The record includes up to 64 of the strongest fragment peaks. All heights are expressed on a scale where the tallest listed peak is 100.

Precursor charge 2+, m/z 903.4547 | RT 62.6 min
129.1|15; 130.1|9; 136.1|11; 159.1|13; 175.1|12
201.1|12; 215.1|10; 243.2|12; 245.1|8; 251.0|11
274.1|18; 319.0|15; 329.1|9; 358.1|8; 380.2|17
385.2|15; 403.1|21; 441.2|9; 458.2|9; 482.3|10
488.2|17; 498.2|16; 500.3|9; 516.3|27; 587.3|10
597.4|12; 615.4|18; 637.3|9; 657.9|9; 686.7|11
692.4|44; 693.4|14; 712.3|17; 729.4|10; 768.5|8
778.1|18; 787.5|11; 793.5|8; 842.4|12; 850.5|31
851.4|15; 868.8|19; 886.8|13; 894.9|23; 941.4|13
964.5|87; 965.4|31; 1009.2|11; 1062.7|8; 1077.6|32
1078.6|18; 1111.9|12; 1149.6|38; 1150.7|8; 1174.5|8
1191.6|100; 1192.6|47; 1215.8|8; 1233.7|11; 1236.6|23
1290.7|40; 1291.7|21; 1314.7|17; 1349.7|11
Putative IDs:
* TGDELVNINGTPLYGSR, 0.99
PTMs: none | Molecular formula: C77H124N22O28 | Monoisotopic mass: 1804.8955 Da | Error: -0.4 ppm | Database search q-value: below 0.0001 | Precursor neutral mass: 1804.895 Da
Identified fragments: 136.1 (Y immonium); 159.1 (b2); 175.1 (y1); 245.1 (y2-NH3); 274.1 (b3); 385.2 (b4-H2O); 403.1 (b4); 482.3 (y4); 488.2 (a5); 498.2 (b5-H2O); 516.3 (b5); 587.3 (a6 or y11-H2O²⁺); 597.4 (b6-H2O); 615.4 (b6); 692.4 (y6); 693.4 (y6 M+1); 712.3 (b7-NH3); 729.4 (b7); 793.5 (y7); 842.4 (b8); 850.5 (y8); 851.4 (y8 M+1); 964.5 (y9); 965.4 (y9 M+1); 1077.6 (y10); 1078.6 (y10 M+1); 1191.6 (y11); 1192.6 (y11 M+1); 1290.7 (y12); 1291.7 (y12 M+1)

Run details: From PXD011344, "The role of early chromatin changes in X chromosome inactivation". Sample species: Mus musculus. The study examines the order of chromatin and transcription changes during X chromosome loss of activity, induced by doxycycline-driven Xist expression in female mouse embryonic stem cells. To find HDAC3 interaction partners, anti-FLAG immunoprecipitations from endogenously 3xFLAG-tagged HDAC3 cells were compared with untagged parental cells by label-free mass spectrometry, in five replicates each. Recorded for this sample: strain: TX1072 female embryonic stem cell line or derived clone; material: embryonic stem cell nuclear extract; extract: anti-FLAG immunoprecipitation, on-bead digest. Enzymatic digestion was performed using trypsin. Fragmentation was carried out by HCD, with Orbitrap Fusion as the instrument. Low-resolution MS/MS; allow 0.5 m/z on fragment masses.